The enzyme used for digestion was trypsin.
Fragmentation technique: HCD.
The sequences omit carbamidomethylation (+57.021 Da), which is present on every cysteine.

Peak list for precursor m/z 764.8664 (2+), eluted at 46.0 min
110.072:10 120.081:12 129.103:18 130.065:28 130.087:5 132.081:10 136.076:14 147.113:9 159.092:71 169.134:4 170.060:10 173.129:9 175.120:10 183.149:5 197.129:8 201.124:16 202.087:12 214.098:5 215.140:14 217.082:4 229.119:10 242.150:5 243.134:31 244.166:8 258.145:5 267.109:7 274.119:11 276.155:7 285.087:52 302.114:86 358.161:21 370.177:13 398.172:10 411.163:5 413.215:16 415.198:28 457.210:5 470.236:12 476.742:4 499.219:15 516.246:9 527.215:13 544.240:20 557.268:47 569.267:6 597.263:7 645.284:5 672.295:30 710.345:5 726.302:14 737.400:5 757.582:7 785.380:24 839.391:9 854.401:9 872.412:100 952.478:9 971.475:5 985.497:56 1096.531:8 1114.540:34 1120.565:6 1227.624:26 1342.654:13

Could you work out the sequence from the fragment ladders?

The neutral mass is 1527.718 Da for the 2+ precursor at m/z 764.8664.

y ions in order from the C-terminus, measured from water plus a proton (19.018):
y1 147.113: +128.095 = K
y2 276.155: +129.042 = E
y3 413.215: +137.060 = H
y4 470.236: +57.021 = G
y5 557.268: +87.032 = S
y6 672.295: +115.027 = D
y7 785.380: +113.085 = L/I
y8 872.412: +87.032 = S
y9 985.497: +113.085 = L/I
y10 1114.540: +129.043 = E
y11 1227.624: +113.084 = L/I
y12 1342.654: +115.030 = D
Interval from the last y ion to the full peptide (MH+): 186.07 = W

In the b series, reading runs from the N-terminus and begins at a proton (1.007):
b2 302.114: +301.107 = perhaps D + W (order unknown)
b3 415.198: +113.084 = L/I
b4 544.240: +129.042 = E

Matched to WDLEISLDSGHEK, 1527.721 Da calc. The ladders do not distinguish L from I.

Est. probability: 0.99
Ions assigned:
110.072	H immonium
129.103	y(1)-H2O
130.087	y(1)-NH3
147.113	y(1)
159.092	W immonium
173.129	int(IS-CO)
201.124	int(IS)
215.140	int(LE-CO)
229.119	int(DL)
243.134	int(LE)
258.145	y(2)-H2O
267.109	int(HE)
274.119	a(2)
276.155	y(2)
302.114	b(2)
358.161	int(DLE)
411.163	int(SGHE)
413.215	y(3)
415.198	b(3)
470.236	y(4)
516.246	a(4)
544.240	b(4)
557.268	y(5)
672.295	y(6)
785.380	y(7)
854.401	y(8)-H2O
872.412	y(8)
985.497	y(9)
1096.531	y(10)-H2O
1114.540	y(10)
1227.624	y(11)
1342.654	y(12)